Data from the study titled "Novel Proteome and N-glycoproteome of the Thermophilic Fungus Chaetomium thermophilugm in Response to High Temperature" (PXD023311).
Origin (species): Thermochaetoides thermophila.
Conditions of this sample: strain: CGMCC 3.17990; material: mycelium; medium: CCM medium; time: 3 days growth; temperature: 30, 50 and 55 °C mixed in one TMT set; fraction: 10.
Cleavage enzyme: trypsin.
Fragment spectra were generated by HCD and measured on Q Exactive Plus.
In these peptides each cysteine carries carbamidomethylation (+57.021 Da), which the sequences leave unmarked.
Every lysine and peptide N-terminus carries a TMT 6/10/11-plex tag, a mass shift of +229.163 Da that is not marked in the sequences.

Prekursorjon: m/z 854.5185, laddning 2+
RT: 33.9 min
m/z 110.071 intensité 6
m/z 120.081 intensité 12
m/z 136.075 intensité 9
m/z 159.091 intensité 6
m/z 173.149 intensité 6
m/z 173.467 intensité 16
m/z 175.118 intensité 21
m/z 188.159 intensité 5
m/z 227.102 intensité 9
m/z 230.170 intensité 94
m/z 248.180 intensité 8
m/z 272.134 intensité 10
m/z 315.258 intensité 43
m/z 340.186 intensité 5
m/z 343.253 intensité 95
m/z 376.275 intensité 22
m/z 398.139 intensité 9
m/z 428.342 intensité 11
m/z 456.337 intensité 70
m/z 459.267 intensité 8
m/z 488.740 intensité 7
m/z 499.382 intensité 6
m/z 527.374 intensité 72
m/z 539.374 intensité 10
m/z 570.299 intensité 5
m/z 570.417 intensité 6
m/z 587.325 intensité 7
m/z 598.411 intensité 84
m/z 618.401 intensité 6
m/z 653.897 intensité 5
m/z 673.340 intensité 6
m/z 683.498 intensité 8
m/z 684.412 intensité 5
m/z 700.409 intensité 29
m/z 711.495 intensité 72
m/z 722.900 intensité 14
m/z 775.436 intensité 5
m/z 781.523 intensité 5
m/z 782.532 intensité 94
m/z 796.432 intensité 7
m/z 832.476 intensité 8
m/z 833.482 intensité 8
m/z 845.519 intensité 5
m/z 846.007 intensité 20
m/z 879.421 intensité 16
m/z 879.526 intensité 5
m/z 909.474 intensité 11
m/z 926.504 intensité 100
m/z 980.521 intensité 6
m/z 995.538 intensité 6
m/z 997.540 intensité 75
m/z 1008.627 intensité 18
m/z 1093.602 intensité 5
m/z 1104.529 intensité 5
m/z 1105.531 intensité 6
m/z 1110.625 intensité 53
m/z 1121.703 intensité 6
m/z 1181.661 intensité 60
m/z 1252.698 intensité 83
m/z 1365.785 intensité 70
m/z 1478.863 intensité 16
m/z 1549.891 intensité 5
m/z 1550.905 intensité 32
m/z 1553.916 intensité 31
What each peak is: 175.118 -> y1, 227.102 -> int(PE), 230.170 -> whole tag, 272.134 -> y2-NH3, 315.258 -> a1, 340.186 -> int(PEI), 343.253 -> b1, 428.342 -> a2, 456.337 -> b2, 459.267 -> y4, 499.382 -> a3, 527.374 -> b3, 570.299 -> y5-NH3, 570.417 -> a4, 587.325 -> y5, 598.411 -> b4, 683.498 -> a5, 700.409 -> y6, 711.495 -> b5, 782.532 -> b6, 845.519 -> precursor-H2O^2, 846.007 -> precursor-NH3^2, 909.474 -> y8-NH3, 926.504 -> y8, 980.521 -> y9-NH3, 997.540 -> y9, 1008.627 -> b8, 1093.602 -> y10-NH3, 1110.625 -> y10, 1121.703 -> b9, 1181.661 -> y11, 1252.698 -> y12, 1365.785 -> y13
Peptide candidates:
  LLAALAPEIQGLNR	0.99
Mods: only the fixed ones
Mass error: -1.3 ppm
Matched intensity: 80%
Bond coverage: 10 of 13
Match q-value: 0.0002
Protein's organism: Chaetomium thermophilum
Observed mass: 1707.022 Da
Order not fixed by the main ion series: P7-E8, G11-N13